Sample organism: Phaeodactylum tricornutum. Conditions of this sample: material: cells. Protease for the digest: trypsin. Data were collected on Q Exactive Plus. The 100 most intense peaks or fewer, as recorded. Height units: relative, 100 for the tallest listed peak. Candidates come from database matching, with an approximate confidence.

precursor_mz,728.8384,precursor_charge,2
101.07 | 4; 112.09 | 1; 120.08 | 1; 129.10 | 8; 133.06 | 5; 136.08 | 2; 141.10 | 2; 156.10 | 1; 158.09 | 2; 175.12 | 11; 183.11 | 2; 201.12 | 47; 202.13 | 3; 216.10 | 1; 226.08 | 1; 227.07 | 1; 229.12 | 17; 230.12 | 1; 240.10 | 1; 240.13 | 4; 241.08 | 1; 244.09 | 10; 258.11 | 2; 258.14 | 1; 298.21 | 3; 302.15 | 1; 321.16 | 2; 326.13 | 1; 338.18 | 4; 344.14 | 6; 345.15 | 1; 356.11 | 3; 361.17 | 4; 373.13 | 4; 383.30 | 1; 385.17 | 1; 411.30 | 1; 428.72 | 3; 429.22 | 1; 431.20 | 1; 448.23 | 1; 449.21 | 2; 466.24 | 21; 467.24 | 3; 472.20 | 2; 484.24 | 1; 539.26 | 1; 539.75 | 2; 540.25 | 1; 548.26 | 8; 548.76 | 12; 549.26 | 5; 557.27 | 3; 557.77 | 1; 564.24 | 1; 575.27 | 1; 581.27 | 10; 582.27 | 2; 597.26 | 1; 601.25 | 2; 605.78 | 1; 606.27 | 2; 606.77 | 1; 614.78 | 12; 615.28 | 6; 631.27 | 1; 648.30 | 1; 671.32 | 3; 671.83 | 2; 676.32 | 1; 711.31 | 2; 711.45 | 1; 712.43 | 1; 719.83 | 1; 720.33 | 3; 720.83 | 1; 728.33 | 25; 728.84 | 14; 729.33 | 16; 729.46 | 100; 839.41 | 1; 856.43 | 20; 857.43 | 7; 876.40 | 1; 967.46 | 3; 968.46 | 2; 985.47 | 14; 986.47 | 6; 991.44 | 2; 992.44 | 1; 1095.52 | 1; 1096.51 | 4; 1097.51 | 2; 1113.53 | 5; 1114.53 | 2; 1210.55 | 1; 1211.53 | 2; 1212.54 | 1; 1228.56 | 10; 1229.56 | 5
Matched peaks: 101.07 -> imm Q; 112.09 -> imm R-NH3; 120.08 -> imm F; 136.08 -> imm Y; 158.09 -> y1-NH3; 175.12 -> y1; 201.12 -> a2; 202.13 -> a2 isotope; 216.10 -> DQ-CO internal; 229.12 -> b2; 230.12 -> b2 isotope; 240.10 -> QE-H2O internal; 240.13 -> EK-H2O internal; 244.09 -> DQ internal; 258.11 -> QE internal; 258.14 -> EK internal; 321.16 -> y2-NH3; 326.13 -> b3-H2O; 338.18 -> y2; 344.14 -> b3; 345.15 -> b3 isotope; 373.13 -> DQE internal; 428.72 -> y6++; 429.22 -> y6++ isotope; 448.23 -> y3-H2O; 449.21 -> y3-NH3; 466.24 -> y3; 467.24 -> y3 isotope; 472.20 -> b4; 484.24 -> y7-H2O++; 548.26 -> y8-H2O++; 548.76 -> y8-NH3++; 549.26 -> y8-NH3++ isotope; 557.27 -> y8++; 557.77 -> y8++ isotope; 564.24 -> y4-NH3; 581.27 -> y4; 582.27 -> y4 isotope; 601.25 -> b5; 605.78 -> y9-H2O++; 606.27 -> y9-NH3++; 606.77 -> y9-NH3++ isotope; 614.78 -> y9++; 615.28 -> y9++ isotope; 671.32 -> y10++; 671.83 -> y10++ isotope; 711.31 -> y5-NH3; 719.83 -> precursor-H2O++; 720.33 -> precursor-NH3++; 720.83 -> precursor-NH3++ isotope; 728.84 -> precursor++; 729.33 -> precursor++ isotope; 839.41 -> y6-NH3; 856.43 -> y6; 857.43 -> y6 isotope; 876.40 -> b7; 967.46 -> y7-H2O; 968.46 -> y7-H2O isotope; 985.47 -> y7; 986.47 -> y7 isotope; 991.44 -> b8; 992.44 -> b8 isotope; 1095.52 -> y8-H2O; 1096.51 -> y8-NH3; 1097.51 -> y8-NH3 isotope; 1113.53 -> y8; 1114.53 -> y8 isotope; 1210.55 -> y9-H2O; 1211.53 -> y9-NH3; 1212.54 -> y9-NH3 isotope; 1228.56 -> y9; 1229.56 -> y9 isotope
Putative peptide: DIDQEKFDQYR (99%)
Mods: none
Molecular formula: C63H93N17O23
Precursor mass error: -0.5 ppm
Intensity explained: 68%
Bonds covered: 9 of 10
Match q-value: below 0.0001
Protein match: Protein fucoxanthin chlorophyll a/c protein (PTTT1_LOCUS22645, A0A8J9S671)
Location: 54-64
Organism: Phaeodactylum tricornutum
Order taken from the database: K6-F7